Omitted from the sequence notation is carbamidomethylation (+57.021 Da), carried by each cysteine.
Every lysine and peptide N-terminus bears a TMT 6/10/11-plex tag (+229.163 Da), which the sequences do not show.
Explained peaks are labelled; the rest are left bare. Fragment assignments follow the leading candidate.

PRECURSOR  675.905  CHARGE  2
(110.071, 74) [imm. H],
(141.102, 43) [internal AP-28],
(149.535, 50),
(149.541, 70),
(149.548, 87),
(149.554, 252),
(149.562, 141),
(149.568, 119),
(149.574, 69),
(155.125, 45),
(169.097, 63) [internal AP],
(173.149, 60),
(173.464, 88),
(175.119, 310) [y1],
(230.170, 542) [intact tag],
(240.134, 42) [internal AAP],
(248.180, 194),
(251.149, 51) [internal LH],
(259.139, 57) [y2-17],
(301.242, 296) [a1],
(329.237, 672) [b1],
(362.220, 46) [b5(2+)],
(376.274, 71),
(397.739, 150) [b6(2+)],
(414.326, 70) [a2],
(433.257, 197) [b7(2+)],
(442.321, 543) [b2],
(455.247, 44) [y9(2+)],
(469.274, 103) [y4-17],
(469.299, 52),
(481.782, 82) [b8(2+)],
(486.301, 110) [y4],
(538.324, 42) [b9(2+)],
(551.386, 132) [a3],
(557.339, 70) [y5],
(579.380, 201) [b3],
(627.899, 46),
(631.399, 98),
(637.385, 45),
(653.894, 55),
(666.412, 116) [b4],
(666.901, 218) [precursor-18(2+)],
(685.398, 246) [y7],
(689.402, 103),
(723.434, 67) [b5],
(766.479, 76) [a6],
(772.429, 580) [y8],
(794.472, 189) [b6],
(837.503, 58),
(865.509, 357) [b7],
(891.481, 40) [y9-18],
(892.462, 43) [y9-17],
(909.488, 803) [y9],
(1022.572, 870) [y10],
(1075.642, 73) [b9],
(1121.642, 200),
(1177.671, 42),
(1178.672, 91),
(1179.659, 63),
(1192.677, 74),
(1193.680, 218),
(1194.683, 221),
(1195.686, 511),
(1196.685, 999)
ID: VLHSGAAPLTR [0.99]
Calculated monoisotopic mass: 1349.7982 Da
Bond coverage: 10 of 10
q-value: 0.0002
From protein: Uncharacterized protein (CTHT_0054110, G0SBM5)
Taxon: Chaetomium thermophilum

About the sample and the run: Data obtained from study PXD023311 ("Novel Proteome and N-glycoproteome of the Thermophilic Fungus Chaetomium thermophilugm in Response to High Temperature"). The sample under study is from Thermochaetoides thermophila. The sample: strain: CGMCC 3.17990; material: mycelium; medium: CCM medium; time: 3 days growth; temperature: 30, 50 and 55 °C mixed in one TMT set; fraction: 9. Protein digestion was performed with trypsin. Run on Q Exactive Plus, fragmented with HCD.